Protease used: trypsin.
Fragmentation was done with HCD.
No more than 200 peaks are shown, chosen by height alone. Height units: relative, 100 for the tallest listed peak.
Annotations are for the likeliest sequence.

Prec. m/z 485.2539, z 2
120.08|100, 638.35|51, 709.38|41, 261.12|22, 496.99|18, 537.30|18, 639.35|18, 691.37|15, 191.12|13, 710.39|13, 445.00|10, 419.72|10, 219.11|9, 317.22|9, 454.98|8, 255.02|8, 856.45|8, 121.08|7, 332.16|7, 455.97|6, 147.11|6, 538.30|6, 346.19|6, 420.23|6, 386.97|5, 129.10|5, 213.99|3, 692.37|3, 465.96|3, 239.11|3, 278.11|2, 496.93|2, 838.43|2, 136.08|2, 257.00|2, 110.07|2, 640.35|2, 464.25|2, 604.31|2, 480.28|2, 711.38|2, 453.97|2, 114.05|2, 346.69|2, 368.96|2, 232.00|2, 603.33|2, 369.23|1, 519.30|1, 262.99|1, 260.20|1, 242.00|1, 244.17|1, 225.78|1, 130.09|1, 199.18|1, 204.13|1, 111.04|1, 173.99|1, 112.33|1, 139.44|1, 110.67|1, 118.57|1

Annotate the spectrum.
y1	147.11
y2	260.20
y3	317.22
y4	480.28
y5	537.30
y6	638.35
y7	709.38
y8	856.45
b1	114.05
b2	261.12
b3	332.16
y1-H2O	129.10
y1-NH3	130.09
y7-H2O	691.37
y7-H2O^2	346.19
y8-H2O^2	419.72
FA-CO internal	191.12
FA internal	219.11
GYG internal	278.11
Imm-F	120.08
Imm-Y	136.08
Imm-F isotope	121.08
y7-H2O^2 isotope	346.69
y8-H2O^2 isotope	420.23
y5 isotope	538.30
y6 isotope	639.35
y6 2nd isotope	640.35
y7-H2O isotope	692.37
y7 isotope	710.39
y7 2nd isotope	711.38

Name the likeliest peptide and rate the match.
[Acetyl]-AFATGYGLK
Confidence: firm

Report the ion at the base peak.
Identity of m/z 120.08: Imm-F - the immonium ion of phenylalanine.

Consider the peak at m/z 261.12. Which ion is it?
m/z 261.12: b2, the first 2 residues (AF), charge 1+.

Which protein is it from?
Zinc finger protein 143 (ZNF143, P52747), residues 277 to 285 (shared; other genes: 1).